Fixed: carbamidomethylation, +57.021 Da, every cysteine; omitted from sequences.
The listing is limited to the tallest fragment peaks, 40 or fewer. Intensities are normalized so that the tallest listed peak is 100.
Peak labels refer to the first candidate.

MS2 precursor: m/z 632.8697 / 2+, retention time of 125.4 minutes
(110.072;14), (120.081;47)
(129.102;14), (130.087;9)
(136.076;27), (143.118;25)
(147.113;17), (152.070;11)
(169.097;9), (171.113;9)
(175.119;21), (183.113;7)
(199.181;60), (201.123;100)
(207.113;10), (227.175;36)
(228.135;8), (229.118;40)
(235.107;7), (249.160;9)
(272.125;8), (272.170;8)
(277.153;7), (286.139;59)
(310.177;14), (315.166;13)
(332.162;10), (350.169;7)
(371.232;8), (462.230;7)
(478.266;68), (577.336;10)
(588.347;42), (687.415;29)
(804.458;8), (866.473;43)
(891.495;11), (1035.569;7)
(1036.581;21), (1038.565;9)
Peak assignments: 478.266 -> y4, 199.181 -> a2, 120.081 -> imm(F), 227.175 -> b2, 136.076 -> imm(Y), 147.113 -> y1, 129.102 -> y1-H2O, 310.177 -> y2, 315.166 -> int. SGAV, 891.495 -> y9, 332.162 -> int. PAY, 577.336 -> y5, 130.087 -> y1-NH3, 1038.565 -> y10, 804.458 -> y8, 228.135 -> int. GAV
Best candidate: ILFSGAVVPAYK
ID confidence: confident
Molecular formula: C62H97N13O15
Error: +1.7 ppm
Matched intensity: 41%
Backbone bonds with an ion: 7 of 11
Source protein: Serpentine Receptor, class R (srr-4, H2KYR4)
Position in protein: 173-184

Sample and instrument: The study's record names Caenorhabditis elegans and Homo sapiens. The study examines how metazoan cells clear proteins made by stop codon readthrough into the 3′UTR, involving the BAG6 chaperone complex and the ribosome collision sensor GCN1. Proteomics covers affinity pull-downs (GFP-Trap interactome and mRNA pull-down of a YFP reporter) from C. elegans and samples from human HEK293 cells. Cleaved with trypsin. The peptide ions were fragmented by HCD; the mass spectrometer was Q Exactive HF.